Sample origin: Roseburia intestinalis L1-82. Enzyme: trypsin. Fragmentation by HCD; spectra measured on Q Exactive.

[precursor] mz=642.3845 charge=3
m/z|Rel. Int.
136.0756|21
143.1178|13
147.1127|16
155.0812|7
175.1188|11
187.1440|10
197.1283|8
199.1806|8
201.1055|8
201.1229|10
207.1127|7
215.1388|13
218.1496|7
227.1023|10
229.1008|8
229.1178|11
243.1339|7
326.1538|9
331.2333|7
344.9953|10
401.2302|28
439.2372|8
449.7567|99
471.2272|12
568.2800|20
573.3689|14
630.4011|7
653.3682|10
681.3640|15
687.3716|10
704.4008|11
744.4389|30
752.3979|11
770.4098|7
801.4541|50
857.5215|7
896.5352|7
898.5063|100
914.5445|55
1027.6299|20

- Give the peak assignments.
  898.5063 y8
449.7567 y8++
914.5445 b10
801.4541 y7
744.4389 b8
401.2302 y7++
568.2800 int PPMLE
1027.6299 b11
147.1127 y1
681.3640 int PPMLEL
215.1388 int LE-CO
471.2272 int PMLE
704.4008 y6
201.1229 y2-NH3
687.3716 y6-NH3
326.1538 int PPM
229.1008 int PM
201.1055 int PM-CO
439.2372 int IPPM
218.1496 y2
896.5352 b10-H2O
630.4011 b6
243.1339 int LE
331.2333 y3
857.5215 b9

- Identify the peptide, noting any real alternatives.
  KAFLIGGGIGIPPMLELAK
Confidence: 0.99
Other contenders: none found

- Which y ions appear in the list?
  y1, y2, y3, y6, y7 and y8.